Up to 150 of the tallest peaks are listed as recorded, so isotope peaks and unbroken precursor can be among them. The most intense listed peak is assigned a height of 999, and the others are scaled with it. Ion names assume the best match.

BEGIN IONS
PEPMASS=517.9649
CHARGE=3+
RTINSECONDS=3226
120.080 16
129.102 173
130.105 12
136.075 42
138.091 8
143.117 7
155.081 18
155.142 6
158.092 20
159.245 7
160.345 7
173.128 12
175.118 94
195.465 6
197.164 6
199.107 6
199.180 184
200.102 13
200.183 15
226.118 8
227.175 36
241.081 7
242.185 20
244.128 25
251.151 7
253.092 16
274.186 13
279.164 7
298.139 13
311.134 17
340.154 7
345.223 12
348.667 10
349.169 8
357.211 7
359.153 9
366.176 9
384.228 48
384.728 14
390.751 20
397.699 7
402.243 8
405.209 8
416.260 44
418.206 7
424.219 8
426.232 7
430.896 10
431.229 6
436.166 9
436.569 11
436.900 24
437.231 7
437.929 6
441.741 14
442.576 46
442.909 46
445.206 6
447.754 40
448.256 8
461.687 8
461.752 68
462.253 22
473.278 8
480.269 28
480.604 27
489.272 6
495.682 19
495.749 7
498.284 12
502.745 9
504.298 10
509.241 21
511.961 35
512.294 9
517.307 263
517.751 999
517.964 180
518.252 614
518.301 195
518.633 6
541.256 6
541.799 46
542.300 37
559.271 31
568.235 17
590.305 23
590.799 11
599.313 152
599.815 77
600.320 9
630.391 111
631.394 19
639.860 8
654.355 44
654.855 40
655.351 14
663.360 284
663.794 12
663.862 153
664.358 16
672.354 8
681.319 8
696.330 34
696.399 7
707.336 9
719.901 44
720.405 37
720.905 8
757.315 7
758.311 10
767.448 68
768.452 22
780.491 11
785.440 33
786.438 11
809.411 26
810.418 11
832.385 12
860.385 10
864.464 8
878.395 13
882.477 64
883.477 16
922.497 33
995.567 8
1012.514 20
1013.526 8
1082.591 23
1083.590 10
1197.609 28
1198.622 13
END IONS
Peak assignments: 158.092 [y1-NH3]; 175.118 [y1]; 199.180 [a2]; 200.183 [a2+i]; 227.175 [b2]; 242.185 [int LK]; 244.128 [int KD]; 251.151 [int HI]; 253.092 [int DH]; 274.186 [y2]; 279.164 [b5(2+)]; 345.223 [y3]; 357.211 [int LKD]; 366.176 [int LDH]; 384.228 [y7(2+)]; 384.728 [y7(2+)+i]; 416.260 [y4]; 441.741 [y8(2+)]; 442.576 [y12(3+)]; 442.909 [y12(3+)+i]; 461.752 [b8(2+)]; 462.253 [b8(2+)+i]; 480.269 [y13(3+)]; 480.604 [y13(3+)+i]; 498.284 [y9(2+)]; 511.961 [prec-H2O(3+)]; 512.294 [prec-H2O(3+)+i]; 517.964 [prec(3+)]; 518.301 [prec(3+)+i]; 518.633 [prec(3+)+2i]; 541.799 [y10(2+)]; 542.300 [y10(2+)+i]; 590.305 [y11-H2O(2+)]; 590.799 [y11-NH3(2+)]; 599.313 [y11(2+)]; 599.815 [y11(2+)+i]; 600.320 [y11(2+)+2i]; 630.391 [y6]; 631.394 [y6+i]; 639.860 [b12(2+)]; 654.355 [y12-H2O(2+)]; 654.855 [y12-H2O(2+)+i]; 663.360 [y12(2+)]; 663.862 [y12(2+)+i]; 664.358 [y12(2+)+2i]; 719.901 [y13(2+)]; 720.405 [y13(2+)+i]; 720.905 [y13(2+)+2i]; 767.448 [y7]; 768.452 [y7+i]; 785.440 [b7]; 786.438 [b7+i]; 864.464 [y8-H2O]; 882.477 [y8]; 883.477 [y8+i]; 922.497 [b8]; 995.567 [y9]; 1082.591 [y10]; 1083.590 [y10+i]; 1197.609 [y11]; 1198.622 [y11+i]
Proposed peptide: LLKDSLDHITAAVR
Confidence in the match: almost certain
Not ruled out: none found
PTMs: none; Formula: C68H118N20O21; Theoretical neutral mass: 1550.8780 Da; Precursor mass error: -3.3 ppm; Intensity explained: 49%; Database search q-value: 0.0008; From protein: Putative anaerobic ribonucleoside-triphosphate reductase (NVIE_020280, A0A060HM85); Residues: 410-423; Species: Nitrososphaera viennensis; Neutral mass: 1550.873 Da; Order not fixed by the main ion series: I9-T10

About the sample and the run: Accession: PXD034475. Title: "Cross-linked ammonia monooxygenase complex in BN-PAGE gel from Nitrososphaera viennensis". The sample under study is from Nitrososphaera viennensis EN76. Recorded for this sample: strain: EN76; material: membrane protein complex (ammonia monooxygenase band); treatment: DSSO cross-linking; medium: freshwater medium with ammonium chloride and pyruvate, continuous culture; extract: DDM membrane extract, BN-PAGE band 7. Proteolytic enzyme: trypsin. These are HCD spectra acquired on Q Exactive HF.